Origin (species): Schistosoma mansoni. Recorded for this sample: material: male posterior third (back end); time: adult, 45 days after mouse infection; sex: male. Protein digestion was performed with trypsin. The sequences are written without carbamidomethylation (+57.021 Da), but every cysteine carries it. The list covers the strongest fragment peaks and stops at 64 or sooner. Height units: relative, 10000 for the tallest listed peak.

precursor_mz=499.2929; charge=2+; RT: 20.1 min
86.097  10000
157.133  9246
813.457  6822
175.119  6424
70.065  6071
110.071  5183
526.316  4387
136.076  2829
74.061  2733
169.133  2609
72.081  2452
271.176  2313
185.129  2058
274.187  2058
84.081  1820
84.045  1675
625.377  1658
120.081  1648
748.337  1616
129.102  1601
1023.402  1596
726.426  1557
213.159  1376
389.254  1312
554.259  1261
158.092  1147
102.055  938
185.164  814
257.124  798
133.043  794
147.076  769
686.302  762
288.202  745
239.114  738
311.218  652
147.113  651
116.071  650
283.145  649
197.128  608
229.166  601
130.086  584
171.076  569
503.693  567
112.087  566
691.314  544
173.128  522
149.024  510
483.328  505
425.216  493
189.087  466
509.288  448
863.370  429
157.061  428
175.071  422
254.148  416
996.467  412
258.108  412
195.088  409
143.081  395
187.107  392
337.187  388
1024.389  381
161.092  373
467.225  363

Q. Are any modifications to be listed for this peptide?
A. Nope.

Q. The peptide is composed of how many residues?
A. Number of residues: 9.

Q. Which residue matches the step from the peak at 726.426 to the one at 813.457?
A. The peaks are 87.031 apart, matching serine (S) with residue mass 87.032.

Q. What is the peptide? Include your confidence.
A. AISTVHTIR - 99%

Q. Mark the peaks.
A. imm(L/I) 86.10; a2 157.13; y7 813.46; y1 175.12; imm(H) 110.07; imm(T) 74.06; imm(V) 72.08; y2-NH3 271.18; b2 185.13; y5 625.38; y6 726.43; y3 389.25; y1-NH3 158.09; y2 288.20; internal HT 239.11; internal ST-H2O 171.08; imm(R-NH3) 112.09; internal STVH 425.22; internal ST 189.09; b3-H2O 254.15; internal ST-CO 161.09

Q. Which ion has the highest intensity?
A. That's imm(L/I) at m/z 86.097, in other words the immonium ion of leucine or isoleucine.

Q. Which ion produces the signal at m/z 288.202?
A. The annotation at m/z 288.202 is y2, which stands for the last 2 residues (IR), charge 1+.